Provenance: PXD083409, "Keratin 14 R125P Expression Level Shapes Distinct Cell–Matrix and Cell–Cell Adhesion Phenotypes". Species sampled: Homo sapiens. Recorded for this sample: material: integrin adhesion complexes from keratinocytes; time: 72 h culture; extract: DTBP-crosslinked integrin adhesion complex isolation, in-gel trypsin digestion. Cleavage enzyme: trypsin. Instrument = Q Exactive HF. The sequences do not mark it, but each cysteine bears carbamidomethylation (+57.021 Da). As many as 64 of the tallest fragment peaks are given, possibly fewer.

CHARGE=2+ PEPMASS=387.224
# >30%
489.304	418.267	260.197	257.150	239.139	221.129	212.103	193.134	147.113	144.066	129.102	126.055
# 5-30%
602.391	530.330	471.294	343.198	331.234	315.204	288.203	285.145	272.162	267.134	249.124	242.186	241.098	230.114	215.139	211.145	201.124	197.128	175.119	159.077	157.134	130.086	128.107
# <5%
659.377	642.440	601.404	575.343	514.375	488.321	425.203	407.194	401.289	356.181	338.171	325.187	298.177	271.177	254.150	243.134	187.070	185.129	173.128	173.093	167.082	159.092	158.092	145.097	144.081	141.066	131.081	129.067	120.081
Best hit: [Acetyl]-ELASALK
How sure: 75%
Other possibilities: nothing close
Measured neutral mass: 772.433 Da
Interpreted peaks:
y1-H2O	129.10
y1-NH3	130.09
int(AS-CO)	131.08
int(AS-H2O)	141.07
a1	144.07
y1	147.11
int(LA-CO)	157.13
int(AS)	159.08
int(LA)	185.13
y4-NH3²⁺	201.12
int(ASA-H2O)	212.10
int(ASA)	230.11
y2-H2O	242.19
int(LAS-H2O)	254.15
a2	257.15
y2	260.20
b2-H2O	267.13
int(LAS)	272.16
b2	285.15
y3	331.23
b3-H2O	338.17
int(LASA)	343.20
b3	356.18
y4	418.27
b4-H2O	425.20
y5-H2O	471.29
y5	489.30
y6	602.39